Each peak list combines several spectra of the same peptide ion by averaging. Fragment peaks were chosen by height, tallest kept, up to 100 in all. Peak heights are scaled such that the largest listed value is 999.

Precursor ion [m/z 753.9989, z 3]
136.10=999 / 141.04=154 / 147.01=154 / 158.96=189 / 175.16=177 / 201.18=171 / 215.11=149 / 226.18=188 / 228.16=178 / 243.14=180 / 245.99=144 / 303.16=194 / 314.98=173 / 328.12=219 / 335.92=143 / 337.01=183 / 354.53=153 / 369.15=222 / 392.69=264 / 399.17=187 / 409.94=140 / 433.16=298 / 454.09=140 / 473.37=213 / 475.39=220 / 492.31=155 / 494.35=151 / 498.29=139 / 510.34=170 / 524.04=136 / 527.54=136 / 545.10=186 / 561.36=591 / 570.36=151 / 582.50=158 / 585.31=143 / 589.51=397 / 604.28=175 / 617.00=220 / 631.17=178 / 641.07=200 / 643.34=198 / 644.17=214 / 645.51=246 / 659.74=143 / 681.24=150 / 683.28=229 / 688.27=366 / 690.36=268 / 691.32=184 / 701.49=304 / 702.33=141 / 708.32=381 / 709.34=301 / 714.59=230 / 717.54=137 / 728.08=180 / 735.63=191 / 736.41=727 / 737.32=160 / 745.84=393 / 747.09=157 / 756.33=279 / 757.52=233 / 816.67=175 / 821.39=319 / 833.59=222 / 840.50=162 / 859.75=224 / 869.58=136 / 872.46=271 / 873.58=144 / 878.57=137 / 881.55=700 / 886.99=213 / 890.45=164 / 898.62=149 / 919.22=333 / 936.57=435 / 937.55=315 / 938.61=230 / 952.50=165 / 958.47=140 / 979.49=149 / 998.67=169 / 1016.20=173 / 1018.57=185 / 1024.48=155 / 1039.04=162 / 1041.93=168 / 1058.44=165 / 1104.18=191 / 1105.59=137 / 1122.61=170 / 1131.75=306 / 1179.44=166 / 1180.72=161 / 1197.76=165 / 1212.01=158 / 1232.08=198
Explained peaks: y_1 +R = 175.16, y_5 = 561.36, y_6 +M(ox) = 708.32, y_7 +I = 821.39, y_8 +D = 936.57, y_10 +SV = 1122.61, y_12^2+ +TG = 641.07, y_13^2+ +F = 714.59, b_4 or y_4 = 433.16, imm. Y = 136.10, y_8 13C = 937.55
Leading candidate: GDYPDDAVFTGSVDIM(ox)QGNSR (0.99)
Modifications: oxidation on M16 | Calculated mass: 2258.9750 Da | Share of listed intensity explained: 19% | Stretches of unproven order: G1-V8, T10-G11, S12-V13, Q17-S20

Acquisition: Sample source (organism): Escherichia coli. Fragmentation mode: HCD. Fragment m/z values are accurate only to about 0.5.